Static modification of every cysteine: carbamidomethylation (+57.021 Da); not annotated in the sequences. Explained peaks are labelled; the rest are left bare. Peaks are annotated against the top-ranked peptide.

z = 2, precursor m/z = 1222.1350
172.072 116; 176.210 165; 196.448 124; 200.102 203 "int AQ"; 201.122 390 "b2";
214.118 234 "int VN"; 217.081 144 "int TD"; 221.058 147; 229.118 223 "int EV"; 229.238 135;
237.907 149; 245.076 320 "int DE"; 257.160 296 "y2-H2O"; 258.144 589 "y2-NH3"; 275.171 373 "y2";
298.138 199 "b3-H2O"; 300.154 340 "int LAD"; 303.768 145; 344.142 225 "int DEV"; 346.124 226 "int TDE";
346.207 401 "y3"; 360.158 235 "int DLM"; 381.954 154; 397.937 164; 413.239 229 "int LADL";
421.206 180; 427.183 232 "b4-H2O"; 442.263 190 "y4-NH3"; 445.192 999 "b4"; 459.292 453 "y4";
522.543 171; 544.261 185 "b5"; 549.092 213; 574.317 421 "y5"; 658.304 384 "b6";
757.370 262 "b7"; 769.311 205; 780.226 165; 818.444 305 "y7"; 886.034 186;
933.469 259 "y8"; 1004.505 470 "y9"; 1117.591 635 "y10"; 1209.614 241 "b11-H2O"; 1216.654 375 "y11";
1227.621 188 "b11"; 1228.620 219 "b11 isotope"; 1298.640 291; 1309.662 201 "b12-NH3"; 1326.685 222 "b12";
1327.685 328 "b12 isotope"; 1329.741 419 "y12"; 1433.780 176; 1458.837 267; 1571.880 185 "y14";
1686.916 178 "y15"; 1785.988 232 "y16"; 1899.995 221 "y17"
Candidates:
* VTDEVNVDNKLVLADLMDLAQK 0.99
Molecular formula: C105H179N27O37S
Calculated mass: 2442.2676 Da
Share of listed intensity explained: 80%
Cleavages seen: 16 of 21
Source protein: Outer membrane efflux protein (Fjoh_2941, A5FFR0)
Position in protein: 232-253
Organism: Flavobacterium johnsoniae
Observed mass: 2442.255 Da

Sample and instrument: Organism of origin: Flavobacterium johnsoniae UW101. Sample details: strain: UW101; extract: SDS-PAGE gel bands, trypsin digest. The protein sample was treated with trypsin for digestion. The instrument in this experiment was Orbitrap Fusion Lumos.